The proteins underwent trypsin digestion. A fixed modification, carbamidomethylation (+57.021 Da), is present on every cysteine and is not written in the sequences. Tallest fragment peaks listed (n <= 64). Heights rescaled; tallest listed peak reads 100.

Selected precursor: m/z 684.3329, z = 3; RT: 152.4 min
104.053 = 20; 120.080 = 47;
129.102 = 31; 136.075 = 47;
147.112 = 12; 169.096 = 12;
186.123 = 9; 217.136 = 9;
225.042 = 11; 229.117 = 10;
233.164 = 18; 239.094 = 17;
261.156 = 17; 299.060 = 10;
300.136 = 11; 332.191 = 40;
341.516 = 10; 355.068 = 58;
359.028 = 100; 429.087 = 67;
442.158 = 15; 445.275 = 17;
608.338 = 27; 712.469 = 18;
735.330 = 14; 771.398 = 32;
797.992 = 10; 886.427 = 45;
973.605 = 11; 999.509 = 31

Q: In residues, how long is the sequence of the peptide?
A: 17 residues.

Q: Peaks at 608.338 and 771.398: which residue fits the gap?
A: Observed difference: 163.060. Matching residue: tyrosine (Y). Residue mass: 163.063.

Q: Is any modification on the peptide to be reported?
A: No, there is none to report.

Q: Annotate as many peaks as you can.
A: 147.112: y1 | 332.191: y3 | 445.275: y4 | 608.338: y5 | 771.398: y6 | 886.427: y7 | 999.509: y8 | 261.156: b2 | 129.102: y1-H2O | 735.330: b6-H2O | 233.164: a2 | 169.096: int. PA | 229.117: int. ID | 300.136: int. PAM | 442.158: int. DYY | 104.053: imm M | 120.080: imm F | 136.075: imm Y

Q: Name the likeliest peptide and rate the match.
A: IFDETFPAMIDYYIANK, high, 99%

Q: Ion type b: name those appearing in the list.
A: b2.

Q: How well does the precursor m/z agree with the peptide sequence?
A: m/z (calc) = 684.3325; error = +0.5 ppm.

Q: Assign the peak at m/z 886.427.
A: Ion: y7. m/z: 886.427. Corresponds to the last 7 residues (DYYIANK), charge 1+.

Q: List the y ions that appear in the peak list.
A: y1, y3, y4, y5, y6, y7 and y8.